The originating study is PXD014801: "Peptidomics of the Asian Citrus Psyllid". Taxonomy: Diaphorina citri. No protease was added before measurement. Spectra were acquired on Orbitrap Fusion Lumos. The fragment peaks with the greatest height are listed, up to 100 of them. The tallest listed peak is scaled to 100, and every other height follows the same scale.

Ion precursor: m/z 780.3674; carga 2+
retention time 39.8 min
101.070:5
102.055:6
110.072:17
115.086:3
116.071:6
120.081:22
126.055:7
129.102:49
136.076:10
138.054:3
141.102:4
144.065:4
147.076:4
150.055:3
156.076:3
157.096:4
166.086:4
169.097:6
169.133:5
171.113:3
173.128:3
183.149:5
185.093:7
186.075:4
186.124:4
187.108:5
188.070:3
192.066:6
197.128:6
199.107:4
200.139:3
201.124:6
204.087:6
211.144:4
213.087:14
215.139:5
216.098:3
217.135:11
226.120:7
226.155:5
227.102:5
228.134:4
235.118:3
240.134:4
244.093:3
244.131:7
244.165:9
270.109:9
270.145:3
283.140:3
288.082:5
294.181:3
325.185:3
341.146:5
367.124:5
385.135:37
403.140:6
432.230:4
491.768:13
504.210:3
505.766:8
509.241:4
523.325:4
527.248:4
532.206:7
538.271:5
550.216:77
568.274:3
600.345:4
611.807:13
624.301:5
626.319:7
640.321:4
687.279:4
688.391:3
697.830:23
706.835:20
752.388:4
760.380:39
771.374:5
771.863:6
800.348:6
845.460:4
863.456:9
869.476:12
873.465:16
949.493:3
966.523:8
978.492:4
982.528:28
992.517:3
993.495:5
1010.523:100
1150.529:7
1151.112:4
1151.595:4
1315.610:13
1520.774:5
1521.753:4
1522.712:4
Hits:
#1 FPPRFDLHPDGDF - firm
PTMs: none | Molecular formula: C74H98N18O20 | Precursor error: -0.1 ppm | Matched intensity: 55% | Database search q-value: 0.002 | Protein's organism: Diaphorina citri | Neutral mass: 1558.720 Da
Labelled peaks: 110.07 (imm(H)) | 120.08 (imm(F)) | 166.09 (y1) | 185.09 (PD-CO internal) | 213.09 (PD internal) | 217.14 (a2) | 235.12 (HP internal) | 270.11 (PDG internal) | 288.08 (DGD internal) | 385.14 (PDGD internal) | 505.77 (b8(2+)) | 532.21 (y5-H2O) | 550.22 (y5) | 611.81 (b10(2+)) | 640.32 (b11(2+)) | 687.28 (y6) | 697.83 (b12(2+)) | 706.84 (y12(2+)) | 760.38 (b6) | 771.86 (prec-NH3(2+)) | 873.47 (b7) | 982.53 (a8) | 992.52 (b8-H2O) | 993.50 (b8-NH3) | 1010.52 (b8) | 1315.61 (y11)